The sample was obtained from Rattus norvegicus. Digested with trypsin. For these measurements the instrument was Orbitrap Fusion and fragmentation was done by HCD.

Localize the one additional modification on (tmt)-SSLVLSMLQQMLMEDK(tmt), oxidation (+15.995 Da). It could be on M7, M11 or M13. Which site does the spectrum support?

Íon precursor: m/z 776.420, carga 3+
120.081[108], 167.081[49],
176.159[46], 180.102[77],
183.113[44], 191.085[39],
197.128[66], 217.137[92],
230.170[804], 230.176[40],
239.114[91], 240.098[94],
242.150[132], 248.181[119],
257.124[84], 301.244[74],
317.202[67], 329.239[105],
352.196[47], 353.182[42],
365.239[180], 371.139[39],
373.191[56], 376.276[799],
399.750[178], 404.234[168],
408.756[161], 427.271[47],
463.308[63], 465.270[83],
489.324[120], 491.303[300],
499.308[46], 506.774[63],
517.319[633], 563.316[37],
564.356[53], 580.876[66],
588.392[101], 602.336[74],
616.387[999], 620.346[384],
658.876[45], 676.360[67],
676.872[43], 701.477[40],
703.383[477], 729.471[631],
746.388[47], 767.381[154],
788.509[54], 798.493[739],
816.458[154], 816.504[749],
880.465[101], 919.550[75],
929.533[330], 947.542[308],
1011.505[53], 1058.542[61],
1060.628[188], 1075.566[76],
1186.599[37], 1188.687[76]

Assigned site M13: (tmt)-SSLVLSMLQQMLM(ox)EDK(tmt). Supporting ion data: y4 at 767.381 and y5 at 880.465. Fit: M13, not M11. Compatible with y4 at 767.381, b7 at 947.542 and b8 at 1060.628: M13. Not compatible: M7.

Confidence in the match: very high
Fragment assignments:
230.170	intact tag
242.150	int LQ
257.124	int QQ
317.202	b1
373.191	int MLQ
376.276	y1
404.234	b2
489.324	a3
491.303	y2
499.308	b3-H2O
517.319	b3
588.392	a4
602.336	y3-H2O
616.387	b4
620.346	y3
701.477	a5
703.383	y4-CH4SO
729.471	b5
767.381	y4
788.509	a6
798.493	b6-H2O
816.504	b6
880.465	y5
919.550	a7
929.533	b7-H2O
947.542	b7
1011.505	y6
1060.628	b8
1075.566	y7-CH4SO
1188.687	b9